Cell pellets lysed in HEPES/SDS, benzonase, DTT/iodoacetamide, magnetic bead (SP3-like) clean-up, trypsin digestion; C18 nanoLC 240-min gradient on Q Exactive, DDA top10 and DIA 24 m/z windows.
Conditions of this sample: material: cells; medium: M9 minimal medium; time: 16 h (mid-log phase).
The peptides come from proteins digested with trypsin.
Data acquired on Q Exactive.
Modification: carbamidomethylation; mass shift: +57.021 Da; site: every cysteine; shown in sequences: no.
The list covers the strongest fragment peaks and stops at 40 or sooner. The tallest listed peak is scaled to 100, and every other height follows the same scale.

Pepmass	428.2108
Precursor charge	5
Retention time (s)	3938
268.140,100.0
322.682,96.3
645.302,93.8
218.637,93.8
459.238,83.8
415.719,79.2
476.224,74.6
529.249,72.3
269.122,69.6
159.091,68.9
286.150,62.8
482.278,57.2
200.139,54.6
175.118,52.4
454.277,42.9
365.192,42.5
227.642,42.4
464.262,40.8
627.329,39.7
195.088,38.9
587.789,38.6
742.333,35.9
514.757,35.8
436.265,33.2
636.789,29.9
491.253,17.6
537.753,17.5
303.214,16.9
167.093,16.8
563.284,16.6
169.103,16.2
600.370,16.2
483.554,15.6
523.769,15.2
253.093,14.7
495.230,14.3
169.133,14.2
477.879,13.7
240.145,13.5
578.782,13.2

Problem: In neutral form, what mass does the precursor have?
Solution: First m/z − 1.00728, then × 5: 2136.018 Da.

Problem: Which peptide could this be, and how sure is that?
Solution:
1. ERPVATGHDEQSWAQNRR, probability 0.99

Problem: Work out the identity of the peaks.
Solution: Imm-W at 159.091, GH-CO internal at 167.093, y1 at 175.118, GH internal at 195.088, HD internal at 253.093, b2-H2O at 268.140, b2-NH3 at 269.122, b2 at 286.150, y5++ at 322.682, b3-H2O at 365.192, y6++ at 415.719, y7++ at 459.238, b4-H2O at 464.262, y11+++ at 476.224, y12+++ at 495.230, y8-NH3++ at 514.757, b10-H2O++ at 537.753, y9-H2O++ at 578.782, y9++ at 587.789, y5-NH3 at 627.329, y10-NH3++ at 636.789, y10++ at 645.302, y12++ at 742.333

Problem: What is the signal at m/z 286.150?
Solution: It is b2 at m/z 286.150: the first 2 residues (ER), charge 1+.

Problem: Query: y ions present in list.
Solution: y1, y5, y6, y7, y9, y10, y11 and y12.

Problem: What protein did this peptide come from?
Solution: Peptidoglycan-associated lipoprotein (pal, Q9I4Z4), residues 146 to 163.

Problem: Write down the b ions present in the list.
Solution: b2.